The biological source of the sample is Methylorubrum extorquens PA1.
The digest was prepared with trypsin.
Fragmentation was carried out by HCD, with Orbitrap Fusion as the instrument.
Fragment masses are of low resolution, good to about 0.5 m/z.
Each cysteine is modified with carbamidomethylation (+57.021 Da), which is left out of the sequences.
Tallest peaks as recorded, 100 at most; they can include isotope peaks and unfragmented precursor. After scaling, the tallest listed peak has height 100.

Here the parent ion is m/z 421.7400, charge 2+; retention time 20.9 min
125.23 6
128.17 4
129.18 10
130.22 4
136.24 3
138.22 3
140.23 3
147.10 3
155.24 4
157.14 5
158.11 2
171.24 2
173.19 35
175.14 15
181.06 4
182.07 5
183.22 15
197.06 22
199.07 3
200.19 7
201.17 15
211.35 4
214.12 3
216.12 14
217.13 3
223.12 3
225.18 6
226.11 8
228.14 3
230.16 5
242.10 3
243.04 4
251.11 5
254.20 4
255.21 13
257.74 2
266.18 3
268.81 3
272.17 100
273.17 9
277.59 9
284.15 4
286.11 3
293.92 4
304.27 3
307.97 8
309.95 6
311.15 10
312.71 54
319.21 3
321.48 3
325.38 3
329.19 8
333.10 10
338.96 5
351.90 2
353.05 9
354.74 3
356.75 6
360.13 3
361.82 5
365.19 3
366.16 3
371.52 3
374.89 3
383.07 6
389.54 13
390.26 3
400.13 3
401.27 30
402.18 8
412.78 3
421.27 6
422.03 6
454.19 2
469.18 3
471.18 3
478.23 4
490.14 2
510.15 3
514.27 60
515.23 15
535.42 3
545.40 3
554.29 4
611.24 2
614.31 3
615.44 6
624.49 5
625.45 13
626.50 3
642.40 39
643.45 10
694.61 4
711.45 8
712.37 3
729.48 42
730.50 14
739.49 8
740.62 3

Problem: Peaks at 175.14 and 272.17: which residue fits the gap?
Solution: Delta = 97.03; match: proline (P) (residue mass 97.05).

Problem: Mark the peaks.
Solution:
- y1-18, 157.14
- a2, 173.19
- y1, 175.14
- b2-18, 183.22
- b2, 201.17
- y2-18, 254.20
- y2-17, 255.21
- y2, 272.17
- b3-18, 311.15
- b3, 329.19
- y3, 401.27
- y3 M+1, 402.18
- y4, 514.27
- y4 M+1, 515.23
- b5-17, 554.29
- y5, 642.40
- y5 M+1, 643.45
- y6-18, 711.45
- y6, 729.48
- y6 M+1, 730.50

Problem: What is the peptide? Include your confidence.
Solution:
  LSQIEPR | very strong

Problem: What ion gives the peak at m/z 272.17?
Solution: It is y2 at m/z 272.17: the last 2 residues (PR), charge 1+.

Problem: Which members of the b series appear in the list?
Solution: b2 and b3.